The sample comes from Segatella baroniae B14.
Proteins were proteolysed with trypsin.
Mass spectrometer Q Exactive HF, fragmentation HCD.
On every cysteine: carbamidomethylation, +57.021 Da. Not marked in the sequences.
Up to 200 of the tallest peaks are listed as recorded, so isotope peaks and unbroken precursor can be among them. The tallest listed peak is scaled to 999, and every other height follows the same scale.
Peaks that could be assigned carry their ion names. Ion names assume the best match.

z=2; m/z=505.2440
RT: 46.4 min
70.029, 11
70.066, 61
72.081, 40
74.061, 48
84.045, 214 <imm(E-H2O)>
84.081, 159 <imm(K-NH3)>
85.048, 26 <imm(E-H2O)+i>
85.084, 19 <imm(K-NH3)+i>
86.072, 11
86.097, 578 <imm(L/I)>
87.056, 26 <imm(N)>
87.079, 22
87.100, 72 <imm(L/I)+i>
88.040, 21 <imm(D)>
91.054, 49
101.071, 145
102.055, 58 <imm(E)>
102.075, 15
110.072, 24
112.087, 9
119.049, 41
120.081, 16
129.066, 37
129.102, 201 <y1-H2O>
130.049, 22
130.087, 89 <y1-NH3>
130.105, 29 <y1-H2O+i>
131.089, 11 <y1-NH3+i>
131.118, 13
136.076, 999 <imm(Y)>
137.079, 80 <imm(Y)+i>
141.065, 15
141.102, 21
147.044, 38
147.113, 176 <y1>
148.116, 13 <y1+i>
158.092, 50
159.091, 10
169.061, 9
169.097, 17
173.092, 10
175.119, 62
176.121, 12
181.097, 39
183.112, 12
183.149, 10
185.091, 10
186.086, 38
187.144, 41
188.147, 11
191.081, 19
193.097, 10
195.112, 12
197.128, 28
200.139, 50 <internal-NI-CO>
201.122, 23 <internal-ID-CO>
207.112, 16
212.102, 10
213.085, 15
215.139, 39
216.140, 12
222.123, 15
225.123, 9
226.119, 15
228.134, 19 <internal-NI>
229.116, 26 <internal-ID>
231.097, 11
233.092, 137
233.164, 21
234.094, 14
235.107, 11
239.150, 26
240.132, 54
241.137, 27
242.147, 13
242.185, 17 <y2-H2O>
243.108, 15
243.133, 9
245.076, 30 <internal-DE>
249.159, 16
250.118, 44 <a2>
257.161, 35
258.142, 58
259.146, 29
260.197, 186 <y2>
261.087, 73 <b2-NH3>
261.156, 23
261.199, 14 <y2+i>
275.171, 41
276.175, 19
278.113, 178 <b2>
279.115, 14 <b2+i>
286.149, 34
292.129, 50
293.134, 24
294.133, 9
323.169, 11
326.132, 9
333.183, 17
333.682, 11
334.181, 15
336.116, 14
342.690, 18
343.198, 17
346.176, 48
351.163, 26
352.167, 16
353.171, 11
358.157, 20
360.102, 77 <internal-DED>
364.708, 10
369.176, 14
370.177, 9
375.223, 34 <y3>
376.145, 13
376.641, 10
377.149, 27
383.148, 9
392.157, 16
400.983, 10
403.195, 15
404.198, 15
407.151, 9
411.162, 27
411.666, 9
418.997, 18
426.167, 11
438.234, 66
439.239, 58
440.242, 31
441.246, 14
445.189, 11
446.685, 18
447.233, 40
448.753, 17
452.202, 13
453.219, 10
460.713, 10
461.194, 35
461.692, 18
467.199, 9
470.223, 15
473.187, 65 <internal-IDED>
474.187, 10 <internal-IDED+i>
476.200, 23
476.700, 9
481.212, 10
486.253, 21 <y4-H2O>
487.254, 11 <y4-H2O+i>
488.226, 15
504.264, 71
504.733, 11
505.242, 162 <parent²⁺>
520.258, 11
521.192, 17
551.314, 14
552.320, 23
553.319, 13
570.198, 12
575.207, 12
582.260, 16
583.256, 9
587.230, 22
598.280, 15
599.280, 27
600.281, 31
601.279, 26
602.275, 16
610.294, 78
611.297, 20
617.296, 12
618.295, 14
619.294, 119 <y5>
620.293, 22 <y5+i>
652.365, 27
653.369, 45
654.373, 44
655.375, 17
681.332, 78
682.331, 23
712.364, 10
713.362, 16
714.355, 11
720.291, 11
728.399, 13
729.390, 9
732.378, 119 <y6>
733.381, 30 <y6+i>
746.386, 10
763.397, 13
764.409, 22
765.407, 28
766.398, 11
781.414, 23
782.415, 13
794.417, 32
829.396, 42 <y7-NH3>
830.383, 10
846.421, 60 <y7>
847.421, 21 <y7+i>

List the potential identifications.
YNIDEDIK
Estimated probability: 99%
Another precursor seems to contribute: NAGYDAQIAYNSAR/3 at m/z 505.24, with y1 175.119, b2 186.086, b3 243.108, y4 447.233, y5 610.294, y6 681.332, b7 720.291, y7 794.417